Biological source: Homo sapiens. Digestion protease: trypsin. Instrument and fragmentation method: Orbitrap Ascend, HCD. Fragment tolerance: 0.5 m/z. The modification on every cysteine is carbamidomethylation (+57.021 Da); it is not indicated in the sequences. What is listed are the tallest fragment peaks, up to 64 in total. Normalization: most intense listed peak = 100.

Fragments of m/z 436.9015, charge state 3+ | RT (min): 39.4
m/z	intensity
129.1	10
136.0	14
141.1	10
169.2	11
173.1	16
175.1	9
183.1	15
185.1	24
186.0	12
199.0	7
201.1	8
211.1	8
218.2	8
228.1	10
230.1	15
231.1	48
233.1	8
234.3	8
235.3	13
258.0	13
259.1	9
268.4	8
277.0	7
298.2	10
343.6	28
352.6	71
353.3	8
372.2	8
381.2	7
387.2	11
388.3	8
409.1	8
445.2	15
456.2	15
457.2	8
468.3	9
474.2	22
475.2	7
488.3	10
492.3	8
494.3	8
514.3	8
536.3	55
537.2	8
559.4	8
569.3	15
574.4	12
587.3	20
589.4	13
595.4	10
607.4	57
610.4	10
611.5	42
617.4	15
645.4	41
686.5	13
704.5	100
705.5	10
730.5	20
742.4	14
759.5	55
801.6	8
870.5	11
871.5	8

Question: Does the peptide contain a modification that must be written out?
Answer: Yes. Reportable: a heavy SILAC label on R11.

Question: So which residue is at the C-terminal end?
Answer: Arginine [R].

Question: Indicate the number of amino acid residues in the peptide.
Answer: Residues: 11.

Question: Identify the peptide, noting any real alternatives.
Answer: QFESLPATHIR[+10.0083]
Assignment confidence: confident

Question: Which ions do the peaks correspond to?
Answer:
* 704.5 = y6
* 352.6 = y6^2+
* 607.4 = y5
* 536.3 = y4
* 185.1 = y1
* 474.2 = b4-H2O
* 587.3 = b5-H2O
* 387.2 = b7^2+ or b3-H2O
* 298.2 = y2
* 705.5 = y6 iso1
* 218.2 = y3^2+
* 409.1 = y7^2+
* 492.3 = b4
* 537.2 = y4 iso1

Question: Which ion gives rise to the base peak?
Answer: Peak m/z 704.5 -> y6: the last 6 residues (PATHIR), charge 1+.

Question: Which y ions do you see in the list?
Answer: y1, y2, y3, y4, y5, y6 and y7.

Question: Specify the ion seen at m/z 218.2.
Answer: The ion at m/z 218.2 is y3^2+, corresponding to the last 3 residues (HIR), charge 2+.

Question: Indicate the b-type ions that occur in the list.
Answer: b4.